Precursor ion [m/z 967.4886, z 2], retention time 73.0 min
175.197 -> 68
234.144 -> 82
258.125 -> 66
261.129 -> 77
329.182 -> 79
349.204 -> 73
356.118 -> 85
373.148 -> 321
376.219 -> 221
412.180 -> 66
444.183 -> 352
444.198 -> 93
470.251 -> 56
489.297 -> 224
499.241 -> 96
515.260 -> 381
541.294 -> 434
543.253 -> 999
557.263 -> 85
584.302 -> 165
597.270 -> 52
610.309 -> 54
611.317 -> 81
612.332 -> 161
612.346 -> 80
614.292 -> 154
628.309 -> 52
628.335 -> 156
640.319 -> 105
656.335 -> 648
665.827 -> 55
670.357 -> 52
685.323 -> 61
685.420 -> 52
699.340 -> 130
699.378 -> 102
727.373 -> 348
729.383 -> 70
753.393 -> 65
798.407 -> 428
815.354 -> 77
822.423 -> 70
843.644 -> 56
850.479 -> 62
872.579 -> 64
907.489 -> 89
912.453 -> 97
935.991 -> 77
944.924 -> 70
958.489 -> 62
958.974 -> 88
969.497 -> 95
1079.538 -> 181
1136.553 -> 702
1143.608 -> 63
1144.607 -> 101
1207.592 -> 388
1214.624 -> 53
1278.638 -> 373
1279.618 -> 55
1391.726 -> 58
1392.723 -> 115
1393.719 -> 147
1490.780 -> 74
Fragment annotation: 543.253 b5, 1136.553 y12, 656.335 b6, 798.407 b8, 1207.592 y13, 515.260 a5, 1278.638 y14, 444.183 b4, 727.373 b7, 373.148 b3, 489.297 y5, 376.219 y4, 1079.538 y11, 699.378 a7, 912.453 b10, 907.489 y9, 958.974 parent-NH3 2+, 234.144 y2, 1490.780 y16, 258.125 b2, 958.489 parent-H2O 2+, 850.479 y8, 1391.726 y15, 1214.624 y14-CH4SO, 685.420 y7-CH4SO
Leading candidate: WADAVIAAGGDGTM(ox)LLAASK (confidence 98%)
Calculated monoisotopic mass: 1932.9615 Da | Error: +0.6 ppm | Share of listed intensity explained: 64% | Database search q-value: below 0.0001 | Organism: Bos taurus | Observed mass: 1932.963 Da | Order not fixed by the main ion series: W1-A2, T13-L15, S19-K20

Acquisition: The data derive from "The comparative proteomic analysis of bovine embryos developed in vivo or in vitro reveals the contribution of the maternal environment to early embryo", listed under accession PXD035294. Origin (species): Bos taurus. The sample was digested using trypsin. The instrument in this experiment was timsTOF.